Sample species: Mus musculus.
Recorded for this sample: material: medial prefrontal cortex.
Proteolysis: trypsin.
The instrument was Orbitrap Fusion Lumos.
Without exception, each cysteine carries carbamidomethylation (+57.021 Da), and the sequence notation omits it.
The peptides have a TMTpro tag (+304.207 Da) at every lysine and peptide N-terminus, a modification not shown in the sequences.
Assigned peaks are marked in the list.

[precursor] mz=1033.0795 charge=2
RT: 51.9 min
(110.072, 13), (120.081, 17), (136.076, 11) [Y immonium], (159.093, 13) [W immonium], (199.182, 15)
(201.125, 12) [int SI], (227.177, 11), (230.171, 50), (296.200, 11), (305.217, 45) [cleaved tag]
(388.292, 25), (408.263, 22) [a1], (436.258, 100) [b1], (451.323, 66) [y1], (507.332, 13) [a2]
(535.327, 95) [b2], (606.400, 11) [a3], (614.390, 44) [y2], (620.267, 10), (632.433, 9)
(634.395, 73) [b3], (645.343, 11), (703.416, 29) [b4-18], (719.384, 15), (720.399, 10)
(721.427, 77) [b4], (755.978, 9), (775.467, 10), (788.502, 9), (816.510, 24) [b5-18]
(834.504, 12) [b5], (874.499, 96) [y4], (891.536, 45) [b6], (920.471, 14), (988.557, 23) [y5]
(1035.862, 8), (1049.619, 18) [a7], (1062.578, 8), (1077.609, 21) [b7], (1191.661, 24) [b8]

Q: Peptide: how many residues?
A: Length: 12 residues.

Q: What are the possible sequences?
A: MVVSIGWNPYYK, 99%